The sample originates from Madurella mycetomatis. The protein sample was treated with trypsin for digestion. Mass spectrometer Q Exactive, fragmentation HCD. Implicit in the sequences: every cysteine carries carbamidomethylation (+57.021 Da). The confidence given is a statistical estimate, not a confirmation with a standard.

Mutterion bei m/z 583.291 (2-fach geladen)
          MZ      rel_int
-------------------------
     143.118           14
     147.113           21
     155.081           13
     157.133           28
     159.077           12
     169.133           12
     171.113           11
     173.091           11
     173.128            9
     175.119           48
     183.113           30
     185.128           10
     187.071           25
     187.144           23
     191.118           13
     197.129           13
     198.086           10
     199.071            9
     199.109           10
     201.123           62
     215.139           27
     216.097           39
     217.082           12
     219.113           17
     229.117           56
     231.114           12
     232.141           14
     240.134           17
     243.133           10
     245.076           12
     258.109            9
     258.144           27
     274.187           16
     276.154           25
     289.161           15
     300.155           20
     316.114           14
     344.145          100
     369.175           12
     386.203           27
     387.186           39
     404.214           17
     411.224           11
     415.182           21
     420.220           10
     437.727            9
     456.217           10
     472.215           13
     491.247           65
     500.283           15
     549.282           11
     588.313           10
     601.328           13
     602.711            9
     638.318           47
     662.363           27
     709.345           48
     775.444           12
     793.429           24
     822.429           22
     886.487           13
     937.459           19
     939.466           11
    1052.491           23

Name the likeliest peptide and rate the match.
IDDLAFSQEK
Estimated confidence: 0.99

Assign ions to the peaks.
{"y1": 147.113, "int(LA-CO)": 157.133, "int(LA)": 185.128, "int(AF-CO)": 191.118, "int(SQ-H2O)": 198.086, "a2": 201.123, "int(SQ)": 216.097, "int(AF)": 219.113, "b2": 229.117, "int(QE)": 258.109, "y2-H2O": 258.144, "y2": 276.154, "int(DLA)": 300.155, "b3": 344.145, "y3-H2O": 386.203, "y3-NH3": 387.186, "y3": 404.214, "int(DDLA)": 415.182, "y4": 491.247, "y5": 638.318, "y6": 709.345, "y7": 822.429, "y8": 937.459, "y9": 1052.491}

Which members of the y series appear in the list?
y1, y2, y3, y4, y5, y6, y7, y8 and y9.

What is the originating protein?
Zinc finger protein ZPR1 (MMYC01_200747, A0A175WIS4), residues 141 to 150.

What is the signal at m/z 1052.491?
Assignment for m/z 1052.491: y9, i.e. the last 9 residues (DDLAFSQEK), charge 1+.